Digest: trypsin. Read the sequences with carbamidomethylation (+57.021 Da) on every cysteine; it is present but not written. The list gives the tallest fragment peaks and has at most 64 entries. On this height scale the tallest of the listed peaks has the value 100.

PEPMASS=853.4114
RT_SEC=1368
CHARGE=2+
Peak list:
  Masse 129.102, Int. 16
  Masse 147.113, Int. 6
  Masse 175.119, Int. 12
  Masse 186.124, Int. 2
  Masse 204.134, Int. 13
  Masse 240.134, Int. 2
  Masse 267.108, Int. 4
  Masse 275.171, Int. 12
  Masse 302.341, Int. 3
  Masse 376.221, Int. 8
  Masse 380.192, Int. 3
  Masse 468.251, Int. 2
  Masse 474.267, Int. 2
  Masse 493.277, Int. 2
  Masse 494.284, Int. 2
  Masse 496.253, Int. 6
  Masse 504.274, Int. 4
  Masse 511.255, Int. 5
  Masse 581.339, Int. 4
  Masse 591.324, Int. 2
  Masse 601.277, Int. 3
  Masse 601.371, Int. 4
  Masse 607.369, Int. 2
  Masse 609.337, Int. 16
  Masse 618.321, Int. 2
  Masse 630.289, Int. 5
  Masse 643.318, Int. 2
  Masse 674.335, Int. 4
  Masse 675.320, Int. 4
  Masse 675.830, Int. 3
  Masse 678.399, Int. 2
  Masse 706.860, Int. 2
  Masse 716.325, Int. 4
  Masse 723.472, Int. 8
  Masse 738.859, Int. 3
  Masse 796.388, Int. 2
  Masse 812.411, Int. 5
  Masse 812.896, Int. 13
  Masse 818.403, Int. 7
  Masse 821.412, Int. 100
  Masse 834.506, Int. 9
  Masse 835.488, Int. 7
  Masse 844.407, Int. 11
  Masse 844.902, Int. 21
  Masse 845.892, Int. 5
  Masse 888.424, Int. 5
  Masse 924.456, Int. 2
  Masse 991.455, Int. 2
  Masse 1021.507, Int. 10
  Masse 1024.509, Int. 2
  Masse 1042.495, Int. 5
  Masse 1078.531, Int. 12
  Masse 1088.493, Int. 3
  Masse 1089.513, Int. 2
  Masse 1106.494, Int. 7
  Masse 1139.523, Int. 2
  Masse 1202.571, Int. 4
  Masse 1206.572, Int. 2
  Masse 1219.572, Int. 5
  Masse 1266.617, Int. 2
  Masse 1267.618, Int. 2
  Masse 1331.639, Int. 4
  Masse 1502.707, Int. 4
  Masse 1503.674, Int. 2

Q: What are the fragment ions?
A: {"129.10": "y1-18", "147.11": "y1", "186.12": "y2-18", "204.13": "y2", "275.17": "y3", "376.22": "y4", "504.27": "y6", "618.32": "y7", "630.29": "b11^2", "675.32": "y13^2", "716.33": "b13^2", "796.39": "y15^2", "818.40": "y9", "821.41": "prec-64^2", "844.41": "prec-18^2", "844.90": "prec-17^2", "888.42": "b7", "1024.51": "b9-64", "1088.49": "b9", "1202.57": "b10", "1331.64": "y13-18", "1502.71": "b14"}

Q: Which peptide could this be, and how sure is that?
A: NLEM(ox)RVEAENGATAGK
Confidence in the match: 0.99

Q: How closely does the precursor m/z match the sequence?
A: Compared with the calculated m/z (853.4123), the error amounts to -1.1 ppm.

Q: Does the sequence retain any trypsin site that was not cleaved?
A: 1, located after R5.